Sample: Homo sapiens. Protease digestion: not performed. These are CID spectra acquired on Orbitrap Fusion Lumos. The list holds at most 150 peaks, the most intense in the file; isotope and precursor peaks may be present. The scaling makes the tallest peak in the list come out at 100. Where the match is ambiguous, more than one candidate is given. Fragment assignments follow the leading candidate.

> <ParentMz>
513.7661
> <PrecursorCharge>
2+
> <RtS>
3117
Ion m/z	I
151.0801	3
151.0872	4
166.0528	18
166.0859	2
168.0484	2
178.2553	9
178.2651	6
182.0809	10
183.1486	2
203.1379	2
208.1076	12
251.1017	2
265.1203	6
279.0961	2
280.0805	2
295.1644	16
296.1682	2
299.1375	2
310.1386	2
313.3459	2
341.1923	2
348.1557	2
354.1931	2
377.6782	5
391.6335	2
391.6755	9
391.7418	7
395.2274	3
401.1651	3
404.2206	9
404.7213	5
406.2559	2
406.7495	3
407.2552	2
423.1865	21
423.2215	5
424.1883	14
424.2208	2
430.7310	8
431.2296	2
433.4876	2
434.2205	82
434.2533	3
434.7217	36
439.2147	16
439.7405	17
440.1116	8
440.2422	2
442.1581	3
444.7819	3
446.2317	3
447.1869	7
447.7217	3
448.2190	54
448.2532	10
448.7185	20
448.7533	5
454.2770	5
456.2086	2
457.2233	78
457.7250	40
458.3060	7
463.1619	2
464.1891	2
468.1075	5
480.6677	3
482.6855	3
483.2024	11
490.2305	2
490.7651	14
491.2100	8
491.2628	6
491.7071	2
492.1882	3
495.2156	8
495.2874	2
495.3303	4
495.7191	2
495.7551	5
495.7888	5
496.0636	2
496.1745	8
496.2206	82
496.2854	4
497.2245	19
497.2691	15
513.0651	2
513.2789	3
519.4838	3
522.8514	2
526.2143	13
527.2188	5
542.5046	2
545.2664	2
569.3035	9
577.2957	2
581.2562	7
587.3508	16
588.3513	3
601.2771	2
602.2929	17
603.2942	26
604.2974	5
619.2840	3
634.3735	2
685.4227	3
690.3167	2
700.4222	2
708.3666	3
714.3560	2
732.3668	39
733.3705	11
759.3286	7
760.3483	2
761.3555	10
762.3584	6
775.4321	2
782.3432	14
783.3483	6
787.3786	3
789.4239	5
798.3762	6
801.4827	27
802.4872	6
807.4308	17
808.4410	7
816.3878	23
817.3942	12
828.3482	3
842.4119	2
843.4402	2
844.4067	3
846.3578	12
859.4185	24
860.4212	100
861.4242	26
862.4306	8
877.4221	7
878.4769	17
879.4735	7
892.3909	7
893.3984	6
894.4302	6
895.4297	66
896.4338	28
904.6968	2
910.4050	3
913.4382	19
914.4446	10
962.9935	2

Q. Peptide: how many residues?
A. Length: 8 residues.

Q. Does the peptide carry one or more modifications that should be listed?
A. No.

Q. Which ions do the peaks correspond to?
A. 295.1644 y2 +YL, 816.3878 y6, 913.4382 y7 +P, 457.2233 y7^2+, 454.2770 b4, 569.3035 b5 +D, 732.3668 b6 +Y, 895.4297 b7 +Y, 448.2190 b7^2+, 798.3762 y6-H2O, 714.3560 b6-H2O, 877.4221 b7-H2O, 439.2147 b7-H2O^2+, 183.1486 a2, 341.1923 int(PSR), 442.1581 int(DYY), 619.2840 int(PSRDY), 782.3432 int(PSRDYY), 296.1682 y2 iso1, 448.7185 b7^2+ iso1, 457.7250 y7^2+ iso1, 733.3705 b6 iso1, 783.3483 int(PSRDYY) iso1, 817.3942 y6 iso1, 896.4338 b7 iso1, 914.4446 y7 iso1

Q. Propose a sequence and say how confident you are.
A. LPSRDYYL [99%]

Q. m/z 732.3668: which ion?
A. The peak at m/z 732.3668 is assigned to b6, which represents the first 6 residues (LPSRDY), charge 1+.

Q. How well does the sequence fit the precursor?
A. Calculated m/z: 513.7664; error: -0.5 ppm.

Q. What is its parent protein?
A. Endothelin-converting enzyme 1 (ECE1, P42892), residues 262 to 269; the same sequence is also encoded elsewhere (other genes: 2).

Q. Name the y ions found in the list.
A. y2, y6 and y7.